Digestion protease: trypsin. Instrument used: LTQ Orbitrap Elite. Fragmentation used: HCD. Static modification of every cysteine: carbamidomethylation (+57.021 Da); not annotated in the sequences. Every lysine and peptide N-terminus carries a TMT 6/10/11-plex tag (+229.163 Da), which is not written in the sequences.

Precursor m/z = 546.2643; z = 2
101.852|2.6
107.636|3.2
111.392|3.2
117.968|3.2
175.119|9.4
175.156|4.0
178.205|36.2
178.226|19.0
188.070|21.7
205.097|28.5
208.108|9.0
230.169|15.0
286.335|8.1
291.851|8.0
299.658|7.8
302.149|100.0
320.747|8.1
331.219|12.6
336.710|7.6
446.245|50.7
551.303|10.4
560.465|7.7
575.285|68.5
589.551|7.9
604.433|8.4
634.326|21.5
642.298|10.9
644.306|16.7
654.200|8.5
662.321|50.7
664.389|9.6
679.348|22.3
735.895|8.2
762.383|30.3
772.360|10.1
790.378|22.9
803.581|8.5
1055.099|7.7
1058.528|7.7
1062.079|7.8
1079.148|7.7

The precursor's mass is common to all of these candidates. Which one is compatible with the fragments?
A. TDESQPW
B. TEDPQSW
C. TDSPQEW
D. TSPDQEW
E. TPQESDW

A
b and y ions with a match: 7 for A, 3 for B, 3 for C, 2 for D and 2 for E.

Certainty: firm, 99%
Annotation: 205.10 y1 | 230.17 intact tag | 302.15 y2 | 331.22 b1 | 446.25 b2 | 575.29 b3 | 634.33 a4 | 644.31 b4-H2O | 662.32 b4 | 762.38 a5 | 772.36 b5-H2O | 790.38 b5